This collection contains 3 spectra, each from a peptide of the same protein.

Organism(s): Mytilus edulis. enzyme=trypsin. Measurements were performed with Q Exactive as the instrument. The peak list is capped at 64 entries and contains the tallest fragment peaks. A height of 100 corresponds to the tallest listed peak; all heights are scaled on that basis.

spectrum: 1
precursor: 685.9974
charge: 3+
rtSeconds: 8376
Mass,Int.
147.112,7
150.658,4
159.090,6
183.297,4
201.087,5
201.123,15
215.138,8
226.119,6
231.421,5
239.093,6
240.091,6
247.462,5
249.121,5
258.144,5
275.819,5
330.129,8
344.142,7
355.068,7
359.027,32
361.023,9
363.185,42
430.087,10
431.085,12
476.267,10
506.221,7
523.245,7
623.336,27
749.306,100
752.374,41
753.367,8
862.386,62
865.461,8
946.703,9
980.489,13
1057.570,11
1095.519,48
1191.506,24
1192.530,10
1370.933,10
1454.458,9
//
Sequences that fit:
1. KFDDQDIVDDIEFLSEK (99%)
Matched peaks: y(1) 147.112 | y(3) 363.185 | y(4) 476.267 | y(5) 623.336 | y(6) 752.374 | y(7) 865.461 | y(8) 980.489 | y(9) 1095.519 | b(4) 506.221 | b(6) 749.306 | b(7) 862.386 | b(10) 1191.506 | y(2)-H2O 258.144 | internal-LS 201.123 | internal-VDD 330.129 | internal-DDI 344.142

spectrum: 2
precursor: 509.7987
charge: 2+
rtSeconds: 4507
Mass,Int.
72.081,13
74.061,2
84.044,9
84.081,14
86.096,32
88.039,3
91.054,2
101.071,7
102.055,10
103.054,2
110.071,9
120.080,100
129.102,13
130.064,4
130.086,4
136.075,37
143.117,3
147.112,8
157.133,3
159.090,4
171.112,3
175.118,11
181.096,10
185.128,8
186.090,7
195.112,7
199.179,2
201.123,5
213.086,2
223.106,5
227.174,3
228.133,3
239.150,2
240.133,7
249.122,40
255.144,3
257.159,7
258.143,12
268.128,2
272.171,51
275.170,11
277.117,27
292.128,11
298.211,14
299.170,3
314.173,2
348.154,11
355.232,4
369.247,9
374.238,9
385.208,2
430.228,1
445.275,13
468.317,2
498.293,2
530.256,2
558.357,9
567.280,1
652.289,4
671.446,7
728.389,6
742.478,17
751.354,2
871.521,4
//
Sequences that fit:
1. FEALIAVQK (99%)
Matched peaks: y(1) 147.112 | y(2) 275.170 | y(3) 374.238 | y(4) 445.275 | y(5) 558.357 | y(6) 671.446 | y(7) 742.478 | y(8) 871.521 | b(2) 277.117 | b(3) 348.154 | y(1)-H2O 129.102 | y(1)-NH3 130.086 | y(2)-H2O 257.159 | y(2)-NH3 258.143 | a(2) 249.122 | internal-AV-CO 143.117 | internal-AL-CO 157.133 | internal-AV 171.112 | internal-AL 185.128 | internal-LI-CO 199.179 | internal-LI 227.174 | internal-VQ 228.133 | internal-ALI 298.211 | internal-AVQ 299.170 | internal-ALIA 369.247 | V immonium 72.081 | E-H2O immonium 84.044 | K-NH3 immonium 84.081 | L/I immonium 86.096 | Q immonium 101.071 | E immonium 102.055 | F immonium 120.080

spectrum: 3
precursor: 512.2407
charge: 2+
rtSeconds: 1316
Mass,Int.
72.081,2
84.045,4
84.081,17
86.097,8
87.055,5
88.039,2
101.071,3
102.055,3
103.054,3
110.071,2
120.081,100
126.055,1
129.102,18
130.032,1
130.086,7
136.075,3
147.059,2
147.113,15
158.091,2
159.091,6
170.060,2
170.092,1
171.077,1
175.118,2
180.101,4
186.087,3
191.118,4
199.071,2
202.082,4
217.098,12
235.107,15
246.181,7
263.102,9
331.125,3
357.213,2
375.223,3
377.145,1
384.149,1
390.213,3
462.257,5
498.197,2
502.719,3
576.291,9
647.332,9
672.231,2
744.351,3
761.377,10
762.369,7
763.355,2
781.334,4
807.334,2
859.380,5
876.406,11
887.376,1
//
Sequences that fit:
1. FDNANSEVK (99%)
Matched peaks: y(1) 147.113 | y(2) 246.181 | y(3) 375.223 | y(4) 462.257 | y(6) 647.332 | y(7) 761.377 | y(8) 876.406 | b(2) 263.102 | b(3) 377.145 | y(1)-H2O 129.102 | y(1)-NH3 130.086 | y(3)-H2O 357.213 | y(7)-NH3 744.351 | y(8)-NH3 859.380 | a(2) 235.107 | internal-NA-CO 158.091 | internal-NA 186.087 | internal-NS 202.082 | internal-NSE 331.125 | V immonium 72.081 | E-H2O immonium 84.045 | K-NH3 immonium 84.081 | N immonium 87.055 | D immonium 88.039 | E immonium 102.055 | F immonium 120.081

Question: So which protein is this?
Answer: V-type proton ATPase subunit H (MEDL_20398, A0A8S3RBV9).

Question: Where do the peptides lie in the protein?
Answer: FDNANSEVK (62-70), KFDDQDIVDDIEFLSEK (301-317), FEALIAVQK (426-434).

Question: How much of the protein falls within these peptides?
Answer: Covered: 35 of 464 residues = 8%.